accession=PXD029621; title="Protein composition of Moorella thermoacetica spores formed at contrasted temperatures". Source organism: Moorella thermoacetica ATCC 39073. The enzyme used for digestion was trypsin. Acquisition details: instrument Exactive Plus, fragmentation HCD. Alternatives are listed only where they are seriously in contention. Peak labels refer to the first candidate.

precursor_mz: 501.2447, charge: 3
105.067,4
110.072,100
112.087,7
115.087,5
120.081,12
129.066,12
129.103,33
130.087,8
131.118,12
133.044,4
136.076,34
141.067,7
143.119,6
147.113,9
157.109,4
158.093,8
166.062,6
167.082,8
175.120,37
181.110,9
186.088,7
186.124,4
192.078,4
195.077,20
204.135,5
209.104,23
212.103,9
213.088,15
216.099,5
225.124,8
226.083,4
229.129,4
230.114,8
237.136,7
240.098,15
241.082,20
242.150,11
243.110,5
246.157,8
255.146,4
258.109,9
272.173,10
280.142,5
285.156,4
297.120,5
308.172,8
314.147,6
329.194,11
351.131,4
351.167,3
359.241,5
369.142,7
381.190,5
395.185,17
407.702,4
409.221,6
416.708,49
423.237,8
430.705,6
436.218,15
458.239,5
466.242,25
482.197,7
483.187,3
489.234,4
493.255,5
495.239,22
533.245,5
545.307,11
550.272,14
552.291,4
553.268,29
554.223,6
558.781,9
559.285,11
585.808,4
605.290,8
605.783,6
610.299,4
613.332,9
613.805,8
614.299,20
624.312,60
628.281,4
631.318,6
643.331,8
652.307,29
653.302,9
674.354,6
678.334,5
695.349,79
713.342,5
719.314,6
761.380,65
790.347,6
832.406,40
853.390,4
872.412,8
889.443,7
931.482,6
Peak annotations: 175.12 y1+ +R | 246.16 y2+ +A | 409.22 y3+ +Y | 466.24 y4+ +G | 553.27 y5+ +S | 624.31 y6+ +A | 695.35 y7+ +A | 832.41 y8+ +H | 416.71 y8++ | 931.48 y9+ +V | 558.78 y11++ +NA | 258.11 b2+ +QE | 157.11 y1-H2O+ | 158.09 y1-NH3+ | 229.13 y2-NH3+ | 407.70 y8-H2O++ | 550.27 y11-NH3++ | 613.81 y12-H2O++ | 614.30 y12-NH3++ | 240.10 b2-H2O+ | 241.08 b2-NH3+ | 369.14 b3-NH3+ | 482.20 b4-H2O+ | 483.19 b4-NH3+ | 554.22 b5-NH3+ | 652.31 b6-H2O+ | 790.35 b7-NH3+ | 395.19 b7-H2O++ | 430.71 b8-H2O++ | 230.11 a2+ | 495.24 precursor-H2O+++ | 181.11 internal-HA-CO | 186.09 internal-NA | 209.10 internal-HA | 216.10 internal-ASG | 237.14 internal-VH | 243.11 internal-QN | 280.14 internal-HAA | 285.16 internal-NAV | 308.17 internal-AVH | 314.15 internal-QNA | 110.07 imm H | 112.09 imm R-NH3 | 136.08 imm Y | 559.29 y11++ M+1
Hits:
#1 QEQNAVHAASGYAR - 99%
Chemical formula: C62H96N22O22; Precursor mass error: +3.5 ppm; Matched intensity: 63%; Bonds covered: 11 of 13; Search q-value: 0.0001; Order not shown by the fragments: Q1-E2, N4-A5